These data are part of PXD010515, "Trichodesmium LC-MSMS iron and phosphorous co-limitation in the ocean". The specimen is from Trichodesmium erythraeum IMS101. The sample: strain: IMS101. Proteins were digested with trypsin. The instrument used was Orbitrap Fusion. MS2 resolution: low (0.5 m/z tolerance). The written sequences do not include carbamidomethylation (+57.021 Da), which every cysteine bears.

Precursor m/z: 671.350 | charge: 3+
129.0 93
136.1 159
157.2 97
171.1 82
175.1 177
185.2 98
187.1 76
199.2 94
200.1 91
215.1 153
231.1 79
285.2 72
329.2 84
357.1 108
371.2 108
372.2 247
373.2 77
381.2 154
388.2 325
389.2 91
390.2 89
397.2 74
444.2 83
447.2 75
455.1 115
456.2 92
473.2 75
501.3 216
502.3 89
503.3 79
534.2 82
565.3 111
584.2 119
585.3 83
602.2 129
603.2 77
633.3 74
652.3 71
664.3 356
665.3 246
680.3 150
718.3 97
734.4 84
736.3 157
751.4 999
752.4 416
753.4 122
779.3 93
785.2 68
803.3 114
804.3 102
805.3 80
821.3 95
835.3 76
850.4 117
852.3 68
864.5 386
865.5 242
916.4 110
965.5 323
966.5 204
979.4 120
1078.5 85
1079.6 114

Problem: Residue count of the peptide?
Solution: Length: 19 residues.

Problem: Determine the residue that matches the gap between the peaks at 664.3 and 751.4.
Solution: Peak-to-peak difference 87.1; matches serine (S), residue mass 87.0.

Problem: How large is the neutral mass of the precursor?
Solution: Using (m/z − 1.00728) × 3, the mass is 2011.028 Da.

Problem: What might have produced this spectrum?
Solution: ELM(+15.99)TEGGSILTLSYLGGVR (prob. 0.99)

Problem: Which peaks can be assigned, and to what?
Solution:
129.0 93 ?
136.1 159 immonium Y
157.2 97 ?
171.1 82 ?
175.1 177 y1
185.2 98 ?
187.1 76 ?
199.2 94 ?
200.1 91 ?
215.1 153 a2
231.1 79 ?
285.2 72 ?
329.2 84 ?
357.1 108 ?
371.2 108 y4-NH3
372.2 247 b3-H2O
373.2 77 b3-H2O iso1
381.2 154 ?
388.2 325 y4
389.2 91 y4 iso1
390.2 89 ?
397.2 74 ?
444.2 83 ?
447.2 75 ?
455.1 115 ?
456.2 92 ?
473.2 75 b4-H2O
501.3 216 y5
502.3 89 y5 iso1
503.3 79 ?
534.2 82 ?
565.3 111 ?
584.2 119 ?
585.3 83 ?
602.2 129 b5-H2O
603.2 77 ?
633.3 74 ?
652.3 71 ?
664.3 356 y6
665.3 246 ?
680.3 150 ?
718.3 97 ?
734.4 84 y7-NH3 or b7
736.3 157 ?
751.4 999 y7
752.4 416 y7 iso1
753.4 122 ?
779.3 93 ?
785.2 68 ?
803.3 114 b8-H2O
804.3 102 ?
805.3 80 ?
821.3 95 b8
835.3 76 ?
850.4 117 ?
852.3 68 ?
864.5 386 y8
865.5 242 y8 iso1
916.4 110 b9-H2O
965.5 323 y9
966.5 204 y9 iso1
979.4 120 ?
1078.5 85 y10
1079.6 114 ?

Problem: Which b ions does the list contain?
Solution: b8.

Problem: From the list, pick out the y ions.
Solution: y1, y4, y5, y6, y7, y8, y9 and y10.